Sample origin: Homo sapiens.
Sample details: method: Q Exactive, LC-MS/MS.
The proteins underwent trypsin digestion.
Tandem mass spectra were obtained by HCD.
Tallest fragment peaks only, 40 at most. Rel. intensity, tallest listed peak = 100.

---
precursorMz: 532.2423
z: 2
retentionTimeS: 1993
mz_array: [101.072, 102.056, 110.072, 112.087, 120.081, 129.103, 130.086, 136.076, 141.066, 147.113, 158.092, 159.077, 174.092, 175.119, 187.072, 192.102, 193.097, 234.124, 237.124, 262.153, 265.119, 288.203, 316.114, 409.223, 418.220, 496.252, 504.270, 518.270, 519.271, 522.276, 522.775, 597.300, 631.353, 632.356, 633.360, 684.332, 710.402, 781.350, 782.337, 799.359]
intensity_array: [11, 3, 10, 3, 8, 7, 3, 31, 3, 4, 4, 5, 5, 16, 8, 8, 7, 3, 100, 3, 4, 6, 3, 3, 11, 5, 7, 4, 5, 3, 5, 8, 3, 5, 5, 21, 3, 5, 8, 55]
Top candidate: TYN[Deamidated]STSFSR [90%]
PTMs: deamidation on N3
Molecular formula: C45H66N12O18
Calculated monoisotopic mass: 1062.4618 Da
Bond coverage: 7 of 8
Protein match: Solute carrier organic anion transporter family member 1B1 (SLCO1B1, Q9Y6L6)
Residues: 615-623
Observed mass: 1062.470 Da
Ion assignments: 112.09 = R-NH3 immonium, 120.08 = F immonium, 136.08 = Y immonium, 158.09 = y1-NH3, 175.12 = y1, 237.12 = a2, 262.15 = y2, 265.12 = b2, 409.22 = y3, 496.25 = y4, 597.30 = y5, 684.33 = y6, 781.35 = y7-H2O, 782.34 = y7-NH3, 799.36 = y7